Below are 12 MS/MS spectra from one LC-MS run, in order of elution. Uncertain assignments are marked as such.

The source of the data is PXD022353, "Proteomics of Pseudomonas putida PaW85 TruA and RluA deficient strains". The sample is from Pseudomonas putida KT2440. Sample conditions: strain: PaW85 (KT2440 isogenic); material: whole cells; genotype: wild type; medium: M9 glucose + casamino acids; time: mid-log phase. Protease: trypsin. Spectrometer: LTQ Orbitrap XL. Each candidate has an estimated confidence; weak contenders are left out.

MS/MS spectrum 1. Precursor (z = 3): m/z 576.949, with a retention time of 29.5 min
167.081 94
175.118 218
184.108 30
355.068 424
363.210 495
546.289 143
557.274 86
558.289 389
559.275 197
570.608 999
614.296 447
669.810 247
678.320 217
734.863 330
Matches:
1. QMLQNSEGDERHKR at M+1 [high, 90%]
Matched intensity: 70%
Organism: Pseudomonas putida
Matched peaks:
y1	175.12
y5²⁺	363.21
y9²⁺	557.27
p-H2O³⁺	570.61
y10²⁺	614.30
y11-NH3²⁺	669.81
y11²⁺	678.32
y12²⁺	734.86

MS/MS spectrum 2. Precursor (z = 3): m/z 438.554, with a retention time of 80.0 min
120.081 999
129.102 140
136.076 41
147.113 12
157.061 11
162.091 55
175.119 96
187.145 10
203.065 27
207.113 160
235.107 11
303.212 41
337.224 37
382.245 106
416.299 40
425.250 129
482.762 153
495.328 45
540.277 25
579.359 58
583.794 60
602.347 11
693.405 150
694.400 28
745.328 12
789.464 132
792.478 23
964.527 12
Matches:
1. FSDN[Deamidated]GVNYIKR [very high, 99%]
Matched intensity: 77%
Organism: Pseudomonas putida
Matched peaks:
F immonium	120.08
Y immonium	136.08
y1	175.12
internal SD	203.07
a2	207.11
b2	235.11
y2	303.21
y3	416.30
y7²⁺	425.25
y8²⁺	482.76
y9²⁺	540.28
y4	579.36
y10²⁺	583.79
y5	693.41
y6	792.48
y8	964.53

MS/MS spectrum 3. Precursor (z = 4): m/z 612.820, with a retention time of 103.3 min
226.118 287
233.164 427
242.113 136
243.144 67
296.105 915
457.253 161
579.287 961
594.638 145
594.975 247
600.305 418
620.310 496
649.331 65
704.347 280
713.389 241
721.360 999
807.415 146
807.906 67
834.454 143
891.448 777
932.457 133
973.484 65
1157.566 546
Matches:
1. LFNKYPGIQRGDSHLTYGQPR at M+1 [low, 55%]
2. LFNKYPAINRGDSHLTYGQPR at M+1 [very low, 35%]
Another sequence also explains some of the peaks.
Matched peaks, taking the likeliest candidate:
internal QP	226.12
a2	233.16
b4-H2O²⁺	243.14
y4	457.25
y16³⁺	594.64
y16³⁺ M+1	594.98
y5	620.31
b5-NH3	649.33
y6-NH3	704.35
y6	721.36
b14²⁺	807.42
y7	834.45
y16²⁺	891.45

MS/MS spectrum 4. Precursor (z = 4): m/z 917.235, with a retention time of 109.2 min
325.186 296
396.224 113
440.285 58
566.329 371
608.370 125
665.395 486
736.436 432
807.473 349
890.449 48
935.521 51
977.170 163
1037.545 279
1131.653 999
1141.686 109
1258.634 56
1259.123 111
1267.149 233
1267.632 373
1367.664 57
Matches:
1. ALAATSTEKSTINTGKLNAVSSGGDSAPVQAAGPAPVPK at M+2 [low, 45%]
2. ALAATSTEKSTINTGKLN[Deamidated]AVSSGGDSAPVQAAGPAPVPK at M+1 [very low, 10%]
3. ALAATSTEKSTIN[Deamidated]TGKLNAVSSGGDSAPVQAAGPAPVPK at M+1 [very low, 5%]
4. another sequence or form [low, 40%]
Deamidation and a 13C precursor both add about 1 Da.
Matched peaks, taking the likeliest candidate:
internal PVQ	325.19
internal APVQ	396.22
y4	440.29
y12²⁺	566.33
y6	608.37
y7	665.40
y8	736.44
y9	807.47
y10	935.52
y12	1131.65
b27-NH3²⁺	1258.63
b27²⁺	1267.15

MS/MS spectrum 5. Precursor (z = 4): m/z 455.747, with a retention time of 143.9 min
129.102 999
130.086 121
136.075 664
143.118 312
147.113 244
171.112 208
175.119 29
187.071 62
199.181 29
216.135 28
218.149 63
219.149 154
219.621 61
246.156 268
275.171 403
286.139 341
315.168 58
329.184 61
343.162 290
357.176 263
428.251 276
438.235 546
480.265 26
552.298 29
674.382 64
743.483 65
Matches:
1. SKIDEYTKFVGIYGAK at M+1 [high, 90%]
Matched intensity: 55%
Organism: Pseudomonas putida
Matched peaks:
y1-H2O	129.10
y1-NH3	130.09
Y immonium	136.08
y1	147.11
b2	216.14
y2	218.15
y4²⁺	219.62
y3	275.17
y4	438.24

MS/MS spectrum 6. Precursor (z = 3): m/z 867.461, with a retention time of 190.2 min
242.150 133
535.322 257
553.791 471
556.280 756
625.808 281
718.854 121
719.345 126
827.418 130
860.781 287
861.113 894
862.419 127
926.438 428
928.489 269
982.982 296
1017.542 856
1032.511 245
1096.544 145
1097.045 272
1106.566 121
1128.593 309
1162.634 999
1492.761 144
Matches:
1. NLRGDHKDGLGSWSEAQLVQFLK at M+2 [high, 90%]
Matched intensity: 78%
Organism: Pseudomonas putida
Matched peaks:
internal QL	242.15
y4	535.32
b10²⁺	553.79
b5	556.28
b12²⁺	625.81
b13²⁺	718.85
p-H2O³⁺	860.78
p-NH3³⁺	861.11
b16²⁺	862.42
b17²⁺	926.44
b18²⁺	982.98
b19²⁺	1032.51
b20²⁺	1096.54
b20²⁺ M+1	1097.05
b10	1106.57
y10	1162.63
y13	1492.76

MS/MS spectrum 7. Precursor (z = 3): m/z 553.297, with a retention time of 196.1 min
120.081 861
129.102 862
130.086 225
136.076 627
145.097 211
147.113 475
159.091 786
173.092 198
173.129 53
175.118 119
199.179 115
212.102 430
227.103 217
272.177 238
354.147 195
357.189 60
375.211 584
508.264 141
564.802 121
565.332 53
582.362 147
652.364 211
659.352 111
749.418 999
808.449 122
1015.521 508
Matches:
1. ATGLWLGEAVHFVEK at M+1 [high, 90%]
Matched intensity: 58%
Organism: Pseudomonas putida
Matched peaks:
F immonium	120.08
y1-H2O	129.10
y1-NH3	130.09
a2	145.10
y1	147.11
W immonium	159.09
b2	173.09
b3-H2O	212.10
internal GLW	357.19
y9²⁺	508.26
y10²⁺	564.80
y5	659.35
y9	1015.52

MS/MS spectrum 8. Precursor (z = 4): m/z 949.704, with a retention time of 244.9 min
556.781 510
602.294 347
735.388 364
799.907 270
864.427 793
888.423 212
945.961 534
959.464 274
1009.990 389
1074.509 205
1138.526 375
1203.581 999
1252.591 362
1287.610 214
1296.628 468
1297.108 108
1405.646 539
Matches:
1. RADDRAWQLPLFEEYQEQLDSPFADMGNIGGPK at M+2 [high, 90%]
Matched intensity: 86%
Organism: Pseudomonas putida
Matched peaks:
b9²⁺	556.78
y12²⁺	602.29
b12²⁺	735.39
b13²⁺	799.91
b14²⁺	864.43
y9	888.42
b15²⁺	945.96
y10	959.46
b16²⁺	1009.99
b17²⁺	1074.51
y12	1203.58
b20²⁺	1252.59
b21-NH3²⁺	1287.61
y14	1405.65

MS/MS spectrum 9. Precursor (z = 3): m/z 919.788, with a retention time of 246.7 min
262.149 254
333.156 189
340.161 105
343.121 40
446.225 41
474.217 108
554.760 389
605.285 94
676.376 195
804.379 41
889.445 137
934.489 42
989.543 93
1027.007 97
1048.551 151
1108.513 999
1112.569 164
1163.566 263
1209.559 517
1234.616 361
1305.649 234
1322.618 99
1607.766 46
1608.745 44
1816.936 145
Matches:
1. GQFAEGLFQGLGDLITPGSHYSGTFR at M+2 [low, 60%]
2. another sequence or form [low, 40%]
Matched peaks:
b3	333.16
y10²⁺	554.76
y11²⁺	605.29
y15²⁺	804.38
y17²⁺	889.45
y19²⁺	1027.01
y10	1108.51
y11	1209.56
y15	1607.77

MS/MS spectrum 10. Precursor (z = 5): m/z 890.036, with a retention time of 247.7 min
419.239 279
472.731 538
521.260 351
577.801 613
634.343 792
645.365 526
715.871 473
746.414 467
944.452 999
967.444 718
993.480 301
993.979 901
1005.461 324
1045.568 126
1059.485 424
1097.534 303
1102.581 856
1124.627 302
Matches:
1. HSDRYVSVPIIYLSAEDDLDKQLDAMSEGGDDFLTKPFR at M+3 [low, 60%]
2. another sequence or form [low, 40%]
Matched peaks:
y3	419.24
b8²⁺	472.73
b9²⁺	521.26
b10²⁺	577.80
b11²⁺	634.34
b12²⁺	715.87
b8	944.45
y26³⁺	967.44
y18-NH3²⁺	1005.46
y28³⁺	1059.49

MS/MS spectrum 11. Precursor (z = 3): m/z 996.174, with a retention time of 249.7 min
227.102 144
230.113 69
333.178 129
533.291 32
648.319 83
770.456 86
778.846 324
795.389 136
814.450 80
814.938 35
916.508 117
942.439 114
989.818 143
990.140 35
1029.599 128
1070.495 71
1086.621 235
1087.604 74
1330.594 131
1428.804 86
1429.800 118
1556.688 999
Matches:
1. TTSTGKINLLGLTQPEMEQFFDSIGEK at M+2 [high, 90%]
Matched intensity: 85%
Organism: Pseudomonas putida
Matched peaks:
internal PE	227.10
internal TQ	230.11
y3	333.18
y5	533.29
y6	648.32
y13²⁺	778.85
y7	795.39
b9	916.51
p-NH3³⁺	989.82
b10	1029.60
b11	1086.62
y11	1330.59
b14	1428.80
b14 M+1	1429.80
y13	1556.69

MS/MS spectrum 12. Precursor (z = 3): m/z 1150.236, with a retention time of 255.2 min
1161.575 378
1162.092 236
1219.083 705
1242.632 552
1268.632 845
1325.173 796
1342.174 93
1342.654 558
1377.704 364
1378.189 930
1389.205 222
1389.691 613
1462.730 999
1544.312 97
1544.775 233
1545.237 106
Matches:
1. TTGTYFQLVDYSQIRPDLNDVDMSLWLTR at M+1 [low, 60%]
2. another sequence or form [low, 40%]
Matched peaks:
y19²⁺	1161.58
y20²⁺	1219.08
y21²⁺	1268.63
y22²⁺	1325.17
y23²⁺	1389.21
y12	1462.73